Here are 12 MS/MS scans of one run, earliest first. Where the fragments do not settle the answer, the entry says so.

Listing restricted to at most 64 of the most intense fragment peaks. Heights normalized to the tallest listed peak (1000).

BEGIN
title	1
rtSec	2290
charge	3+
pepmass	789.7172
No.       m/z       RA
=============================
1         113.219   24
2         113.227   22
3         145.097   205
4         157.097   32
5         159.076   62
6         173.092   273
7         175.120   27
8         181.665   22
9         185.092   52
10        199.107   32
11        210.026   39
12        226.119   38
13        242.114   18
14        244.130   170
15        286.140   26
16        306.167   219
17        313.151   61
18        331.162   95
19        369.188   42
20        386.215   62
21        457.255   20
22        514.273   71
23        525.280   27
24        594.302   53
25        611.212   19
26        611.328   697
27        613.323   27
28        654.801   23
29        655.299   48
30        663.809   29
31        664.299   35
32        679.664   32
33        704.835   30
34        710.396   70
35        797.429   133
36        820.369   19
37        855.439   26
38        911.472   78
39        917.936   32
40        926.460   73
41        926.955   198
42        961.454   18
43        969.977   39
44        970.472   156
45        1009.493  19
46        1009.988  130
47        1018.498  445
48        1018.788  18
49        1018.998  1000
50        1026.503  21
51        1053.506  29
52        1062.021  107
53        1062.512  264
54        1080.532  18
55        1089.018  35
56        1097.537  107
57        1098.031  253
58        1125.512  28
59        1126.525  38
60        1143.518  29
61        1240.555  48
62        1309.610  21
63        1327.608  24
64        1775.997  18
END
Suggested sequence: TAASPSPSRPQSSSN[+0.9840]NSVPGAPNR 0.90
Peak labels:
mz,ion
175.120,y1
386.215,y3
457.255,y4
514.273,y5
611.328,y6
306.167,y6²⁺
710.396,y7
797.429,y8
911.472,y9
1026.503,y10
926.955,y18²⁺
970.472,y19²⁺
1018.998,y20²⁺
1062.512,y21²⁺
1098.031,y22²⁺
173.092,b2
244.130,b3
331.162,b4
855.439,b9
1080.532,b11
369.188,y3-NH3
594.302,y6-NH3
917.936,y18-H2O²⁺
961.454,y19-H2O²⁺
1009.988,y20-H2O²⁺
1053.506,y21-H2O²⁺
1089.018,y22-H2O²⁺
226.119,b3-H2O
313.151,b4-H2O
820.369,b17-H2O²⁺
145.097,a2
157.097,int. SP-CO
159.076,int. AS
185.092,int. SP
525.280,int. PSPSR

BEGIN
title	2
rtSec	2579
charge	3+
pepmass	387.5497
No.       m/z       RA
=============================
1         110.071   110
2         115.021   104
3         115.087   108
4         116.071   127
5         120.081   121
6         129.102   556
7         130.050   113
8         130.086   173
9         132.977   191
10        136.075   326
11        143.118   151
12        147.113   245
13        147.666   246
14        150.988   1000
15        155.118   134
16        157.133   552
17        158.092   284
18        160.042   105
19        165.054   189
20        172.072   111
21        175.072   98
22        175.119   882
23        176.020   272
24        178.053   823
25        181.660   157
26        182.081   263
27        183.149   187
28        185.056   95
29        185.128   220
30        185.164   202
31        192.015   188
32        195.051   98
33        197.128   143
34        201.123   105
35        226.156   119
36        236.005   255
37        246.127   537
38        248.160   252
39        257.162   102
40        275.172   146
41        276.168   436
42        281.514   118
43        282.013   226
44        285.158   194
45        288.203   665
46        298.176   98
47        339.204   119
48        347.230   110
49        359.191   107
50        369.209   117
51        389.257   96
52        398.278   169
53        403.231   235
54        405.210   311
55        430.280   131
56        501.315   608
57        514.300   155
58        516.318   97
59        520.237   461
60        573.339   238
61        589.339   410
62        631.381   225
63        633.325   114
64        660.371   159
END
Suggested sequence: KVAVELDETR as its M+1 isotope 0.99
Peak labels:
mz,ion
175.119,y1
276.168,y2
405.210,y3
520.237,y4
633.325,y5
398.278,b4
158.092,y1-NH3
369.209,b7-H2O²⁺

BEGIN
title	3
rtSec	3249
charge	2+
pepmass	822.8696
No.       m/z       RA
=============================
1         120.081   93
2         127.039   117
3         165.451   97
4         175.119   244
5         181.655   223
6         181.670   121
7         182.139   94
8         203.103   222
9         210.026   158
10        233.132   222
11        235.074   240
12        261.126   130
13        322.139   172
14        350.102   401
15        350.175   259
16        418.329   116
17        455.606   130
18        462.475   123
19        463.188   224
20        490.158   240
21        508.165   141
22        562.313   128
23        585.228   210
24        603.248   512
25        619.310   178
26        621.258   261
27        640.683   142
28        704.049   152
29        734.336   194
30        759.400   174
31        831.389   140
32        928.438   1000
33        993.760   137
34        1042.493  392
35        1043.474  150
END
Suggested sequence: FGPDGQNPPDEVTDR as its M+1 isotope 0.90
Peak labels:
mz,ion
175.119,y1
619.310,y5
734.336,y6
831.389,y7
928.438,y8
1042.493,y9
585.228,b6-NH3
120.081,imm. F

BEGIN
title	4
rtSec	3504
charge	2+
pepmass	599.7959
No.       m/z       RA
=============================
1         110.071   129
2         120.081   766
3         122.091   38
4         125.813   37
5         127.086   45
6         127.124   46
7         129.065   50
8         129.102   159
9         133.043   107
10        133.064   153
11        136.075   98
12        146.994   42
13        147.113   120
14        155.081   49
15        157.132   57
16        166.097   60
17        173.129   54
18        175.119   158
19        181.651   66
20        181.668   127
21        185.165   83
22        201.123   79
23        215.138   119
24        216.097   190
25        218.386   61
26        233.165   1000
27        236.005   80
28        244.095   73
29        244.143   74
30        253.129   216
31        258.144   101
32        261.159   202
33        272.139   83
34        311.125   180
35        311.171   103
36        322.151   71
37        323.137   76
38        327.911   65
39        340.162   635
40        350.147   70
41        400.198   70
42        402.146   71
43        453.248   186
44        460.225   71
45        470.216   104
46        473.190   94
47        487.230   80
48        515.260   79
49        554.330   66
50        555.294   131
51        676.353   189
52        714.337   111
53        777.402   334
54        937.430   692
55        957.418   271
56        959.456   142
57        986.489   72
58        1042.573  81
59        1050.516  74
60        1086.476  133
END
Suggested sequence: FIC[+57.0215]TGTLEEK as its M+1 isotope 0.99
Peak labels:
mz,ion
147.113,y1
676.353,y6
777.402,y7
937.430,y8
1050.516,y9
261.159,b2
129.102,y1-H2O
258.144,y2-H2O
233.165,a2
120.081,imm. F
133.043,imm. C(cam)

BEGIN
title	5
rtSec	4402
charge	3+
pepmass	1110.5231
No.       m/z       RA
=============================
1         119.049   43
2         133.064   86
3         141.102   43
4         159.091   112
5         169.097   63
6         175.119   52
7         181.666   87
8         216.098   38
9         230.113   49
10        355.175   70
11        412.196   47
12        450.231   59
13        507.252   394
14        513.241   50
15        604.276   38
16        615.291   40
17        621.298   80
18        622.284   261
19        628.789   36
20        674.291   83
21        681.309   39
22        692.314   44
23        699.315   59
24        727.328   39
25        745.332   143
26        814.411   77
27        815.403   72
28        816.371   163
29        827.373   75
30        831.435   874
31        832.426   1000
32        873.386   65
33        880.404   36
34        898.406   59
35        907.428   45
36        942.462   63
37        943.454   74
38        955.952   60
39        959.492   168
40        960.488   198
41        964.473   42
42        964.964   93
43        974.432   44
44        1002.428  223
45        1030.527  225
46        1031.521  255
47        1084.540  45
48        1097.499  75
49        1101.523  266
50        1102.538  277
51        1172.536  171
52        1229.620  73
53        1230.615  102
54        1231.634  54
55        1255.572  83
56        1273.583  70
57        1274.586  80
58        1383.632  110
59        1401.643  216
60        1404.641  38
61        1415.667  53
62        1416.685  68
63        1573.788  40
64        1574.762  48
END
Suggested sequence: TNSSFHAAGEVATQPAWGTGEQAAQPLN[+0.9840]GSTSR 0.95
Peak labels:
mz,ion
175.119,y1
450.231,y4
507.252,y5
622.284,y6
832.426,y8
960.488,y9
1031.521,y10
1102.538,y11
1230.615,y12
1416.685,y14
1574.762,y16
964.964,y19²⁺
216.098,b2
674.291,b6
745.332,b7
816.371,b8
873.386,b9
1002.428,b10
1172.536,b12
1273.583,b13
1401.643,b14
604.276,y6-H2O
814.411,y8-H2O
815.403,y8-NH3
942.462,y9-H2O
943.454,y9-NH3
1084.540,y11-H2O
907.428,y18-H2O²⁺
955.952,y19-H2O²⁺
727.328,b7-H2O
1255.572,b13-H2O
628.789,b13-NH3²⁺
1383.632,b14-H2O
692.314,b14-H2O²⁺
898.406,b18-NH3²⁺
974.432,a10
141.102,int. PA-CO
169.097,int. PA
230.113,int. TQ
355.175,int. PAW
412.196,int. PAWG
159.091,imm. W
1274.586,b13 iso1

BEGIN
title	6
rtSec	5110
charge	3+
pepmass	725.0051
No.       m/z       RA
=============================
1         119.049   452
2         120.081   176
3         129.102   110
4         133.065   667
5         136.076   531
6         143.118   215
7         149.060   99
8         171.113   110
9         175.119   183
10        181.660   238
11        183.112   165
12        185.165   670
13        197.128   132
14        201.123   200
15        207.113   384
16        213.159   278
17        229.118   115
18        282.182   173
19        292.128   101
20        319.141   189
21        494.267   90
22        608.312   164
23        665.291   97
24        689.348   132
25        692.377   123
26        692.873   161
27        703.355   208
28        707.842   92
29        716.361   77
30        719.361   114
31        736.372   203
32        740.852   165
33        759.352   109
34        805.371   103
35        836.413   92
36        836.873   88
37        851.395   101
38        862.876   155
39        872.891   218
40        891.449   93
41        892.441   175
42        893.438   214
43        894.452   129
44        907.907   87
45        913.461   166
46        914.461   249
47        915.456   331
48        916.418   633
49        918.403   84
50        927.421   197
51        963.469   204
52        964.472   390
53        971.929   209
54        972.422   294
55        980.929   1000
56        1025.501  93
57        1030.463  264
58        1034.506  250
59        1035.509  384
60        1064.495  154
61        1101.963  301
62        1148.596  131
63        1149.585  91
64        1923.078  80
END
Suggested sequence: IVESGGSELADELDQNGYVR, carrying a sodium ion in place of a proton (+21.982 Da) at an undetermined site 0.90
Peak labels:
mz,ion
175.119,y1
494.267,y4
608.312,y5
736.372,y6
851.395,y7
964.472,y8
707.842,y12²⁺
872.891,y16²⁺
916.418,y17²⁺
980.929,y18²⁺
1030.463,y19²⁺
213.159,b2
759.352,b8
971.929,y18-H2O²⁺
972.422,y18-NH3²⁺
185.165,a2
201.123,int. VE-CO
229.118,int. VE
136.076,imm. Y

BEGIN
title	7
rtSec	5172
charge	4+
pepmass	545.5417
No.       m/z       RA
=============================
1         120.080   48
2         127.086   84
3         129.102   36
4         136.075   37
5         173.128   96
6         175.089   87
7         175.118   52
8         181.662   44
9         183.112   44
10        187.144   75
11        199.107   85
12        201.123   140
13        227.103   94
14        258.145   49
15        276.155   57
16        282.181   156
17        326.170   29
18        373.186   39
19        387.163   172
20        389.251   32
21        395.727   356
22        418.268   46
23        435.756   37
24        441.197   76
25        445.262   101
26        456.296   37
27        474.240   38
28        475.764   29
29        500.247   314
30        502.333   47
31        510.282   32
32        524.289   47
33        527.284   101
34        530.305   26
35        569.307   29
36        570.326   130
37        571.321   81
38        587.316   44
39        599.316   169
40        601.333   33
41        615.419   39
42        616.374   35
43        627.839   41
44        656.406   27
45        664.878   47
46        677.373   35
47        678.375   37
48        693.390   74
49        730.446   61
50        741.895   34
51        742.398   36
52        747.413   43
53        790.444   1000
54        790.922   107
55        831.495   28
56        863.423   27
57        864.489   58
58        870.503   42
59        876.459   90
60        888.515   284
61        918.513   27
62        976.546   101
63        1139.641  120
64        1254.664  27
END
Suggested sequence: RDDIVPEVDPALLRPTDEK as its M+1 isotope 0.90
Peak labels:
mz,ion
276.155,y2
1139.641,y10
570.326,y10²⁺
1254.664,y11
627.839,y11²⁺
677.373,y12²⁺
741.895,y13²⁺
527.284,y14³⁺
387.163,b3
500.247,b4
599.316,b5
129.102,y1-H2O
258.145,y2-H2O
571.321,a5
282.181,int. PAL
326.170,int. VPE
441.197,int. PEVD
742.398,y13²⁺ iso1

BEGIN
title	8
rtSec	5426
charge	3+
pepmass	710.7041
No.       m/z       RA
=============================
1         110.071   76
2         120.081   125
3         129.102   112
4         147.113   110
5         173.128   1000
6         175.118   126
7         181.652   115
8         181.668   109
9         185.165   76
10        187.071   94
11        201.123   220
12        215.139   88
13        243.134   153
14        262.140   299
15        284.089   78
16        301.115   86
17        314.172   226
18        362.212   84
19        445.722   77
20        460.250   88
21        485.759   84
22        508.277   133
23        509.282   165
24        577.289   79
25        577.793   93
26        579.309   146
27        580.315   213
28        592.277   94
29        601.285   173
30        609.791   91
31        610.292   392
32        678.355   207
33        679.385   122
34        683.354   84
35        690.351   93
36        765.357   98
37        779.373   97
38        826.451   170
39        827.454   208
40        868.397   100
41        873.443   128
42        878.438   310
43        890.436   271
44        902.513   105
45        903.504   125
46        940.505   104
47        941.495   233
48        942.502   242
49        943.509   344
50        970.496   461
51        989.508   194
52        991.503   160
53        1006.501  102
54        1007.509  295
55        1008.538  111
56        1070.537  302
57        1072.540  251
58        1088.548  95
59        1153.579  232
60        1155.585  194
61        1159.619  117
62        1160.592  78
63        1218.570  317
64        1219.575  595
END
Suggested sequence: RGSELFAEVVAPGEAGVAVDR as its M+1 isotope 0.90
Peak labels:
mz,ion
175.118,y1
460.250,y4
873.443,y9
970.496,y10
485.759,y10²⁺
690.351,b6
890.436,b8
445.722,b8²⁺
989.508,b9
1159.619,b11
580.315,b11²⁺
120.081,imm. F

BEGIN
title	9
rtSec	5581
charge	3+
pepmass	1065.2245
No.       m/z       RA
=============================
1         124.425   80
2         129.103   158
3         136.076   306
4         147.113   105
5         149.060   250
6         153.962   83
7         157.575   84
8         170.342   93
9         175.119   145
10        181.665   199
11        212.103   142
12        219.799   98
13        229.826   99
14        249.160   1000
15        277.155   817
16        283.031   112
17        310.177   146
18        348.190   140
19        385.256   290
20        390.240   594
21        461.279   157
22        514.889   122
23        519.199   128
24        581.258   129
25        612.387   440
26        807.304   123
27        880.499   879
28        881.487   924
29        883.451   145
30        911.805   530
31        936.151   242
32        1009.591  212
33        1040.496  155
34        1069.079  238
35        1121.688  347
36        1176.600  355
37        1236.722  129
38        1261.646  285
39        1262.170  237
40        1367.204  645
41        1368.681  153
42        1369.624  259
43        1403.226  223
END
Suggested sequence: YIIAPNGLSQGDVVESGAN[+0.9840]ADIKPGNNLPLR 0.25; or YIIAPNGLSQ[+0.9840]GDVVESGANADIKPGNNLPLR 0.25; or YIIAPNGLSQGDVVESGANADIKPGN[+0.9840]NLPLR 0.25
The site of the modification is ambiguous.
Peak labels, taking the likeliest candidate:
mz,ion
175.119,y1
385.256,y3
612.387,y5
880.499,y8
1121.688,y10
1236.722,y11
1176.600,y23²⁺
1261.646,y25²⁺
1367.204,y27²⁺
277.155,b2
390.240,b3
461.279,b4
249.160,a2
212.103,int. PN
136.076,imm. Y

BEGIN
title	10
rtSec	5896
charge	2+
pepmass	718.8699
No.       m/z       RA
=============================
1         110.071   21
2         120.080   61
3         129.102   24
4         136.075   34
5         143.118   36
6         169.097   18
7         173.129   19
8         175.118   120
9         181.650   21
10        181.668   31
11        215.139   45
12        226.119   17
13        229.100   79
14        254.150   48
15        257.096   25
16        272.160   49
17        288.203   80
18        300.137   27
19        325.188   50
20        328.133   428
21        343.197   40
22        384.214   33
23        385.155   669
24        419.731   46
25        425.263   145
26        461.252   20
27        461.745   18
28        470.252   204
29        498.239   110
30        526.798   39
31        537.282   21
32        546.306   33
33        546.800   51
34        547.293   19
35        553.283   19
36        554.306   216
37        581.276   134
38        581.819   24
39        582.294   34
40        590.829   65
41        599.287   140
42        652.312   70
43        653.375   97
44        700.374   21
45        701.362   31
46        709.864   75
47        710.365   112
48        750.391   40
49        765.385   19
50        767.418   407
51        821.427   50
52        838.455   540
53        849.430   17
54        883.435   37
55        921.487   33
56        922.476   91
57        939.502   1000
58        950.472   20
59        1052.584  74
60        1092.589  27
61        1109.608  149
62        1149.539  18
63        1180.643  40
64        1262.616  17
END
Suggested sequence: C[+39.9949]IAGLTANVEHLR 0.75
Peak labels:
mz,ion
175.118,y1
288.203,y2
425.263,y3
554.306,y4
653.375,y5
767.418,y6
384.214,y6²⁺
838.455,y7
419.731,y7²⁺
939.502,y8
470.252,y8²⁺
1052.584,y9
526.798,y9²⁺
1109.608,y10
1180.643,y11
590.829,y11²⁺
257.096,b2
328.133,b3
385.155,b4
498.239,b5
599.287,b6
883.435,b9
1149.539,b11
1262.616,b12
537.282,y4-NH3
750.391,y6-NH3
821.427,y7-NH3
921.487,y8-H2O
922.476,y8-NH3
461.252,y8-H2O²⁺
461.745,y8-NH3²⁺
1092.589,y10-NH3
546.306,y10-H2O²⁺
581.819,y11-H2O²⁺
581.276,b6-H2O
652.312,b7-H2O
229.100,a2
300.137,a3
709.864,precursor-H2O²⁺
215.139,int. LT
254.150,int. GLT-H2O
272.160,int. GLT
343.197,int. AGLT
110.071,imm. H
710.365,precursor-H2O²⁺ iso1

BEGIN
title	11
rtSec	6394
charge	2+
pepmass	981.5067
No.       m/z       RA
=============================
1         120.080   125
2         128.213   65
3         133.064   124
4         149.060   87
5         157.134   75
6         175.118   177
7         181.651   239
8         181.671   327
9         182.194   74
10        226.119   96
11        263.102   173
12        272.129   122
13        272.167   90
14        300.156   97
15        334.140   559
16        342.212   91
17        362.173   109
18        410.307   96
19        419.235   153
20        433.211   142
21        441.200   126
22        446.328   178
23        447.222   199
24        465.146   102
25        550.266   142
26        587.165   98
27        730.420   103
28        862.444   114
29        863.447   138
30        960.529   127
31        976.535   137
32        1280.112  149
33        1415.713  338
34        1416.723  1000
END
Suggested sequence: FDAIVPDEVIAQLPYDR as its M+1 isotope 0.90
Peak labels:
mz,ion
175.118,y1
550.266,y4
862.444,y7
1415.713,y12
263.102,b2
334.140,b3
447.222,b4
300.156,int. DAI
441.200,int. VPDE
120.080,imm. F
863.447,y7 iso1
1416.723,y12 iso1

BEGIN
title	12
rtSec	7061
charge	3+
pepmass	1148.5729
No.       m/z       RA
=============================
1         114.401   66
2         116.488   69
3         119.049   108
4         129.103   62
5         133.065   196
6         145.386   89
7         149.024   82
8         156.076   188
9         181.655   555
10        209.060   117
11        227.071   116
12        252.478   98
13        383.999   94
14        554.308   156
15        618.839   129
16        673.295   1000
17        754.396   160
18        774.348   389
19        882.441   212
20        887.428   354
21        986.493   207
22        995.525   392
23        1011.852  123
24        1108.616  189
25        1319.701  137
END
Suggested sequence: IGHFVEAQILQTLGVDYIDESEVLTPADYAH 0.90
Peak labels:
mz,ion
156.076,y1
673.295,y6
774.348,y7
887.428,y8
986.493,y9
554.308,b5
754.396,b7
882.441,b8
995.525,b9
1108.616,b10
618.839,b11²⁺
1319.701,b12-H2O

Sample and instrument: In terms of species, the sample is from Mycobacterium tuberculosis H37Rv. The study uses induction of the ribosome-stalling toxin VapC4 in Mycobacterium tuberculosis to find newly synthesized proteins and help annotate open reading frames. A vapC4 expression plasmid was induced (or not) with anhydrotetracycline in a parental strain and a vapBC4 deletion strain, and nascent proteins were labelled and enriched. The sample was digested using trypsin. The data come from Orbitrap Eclipse.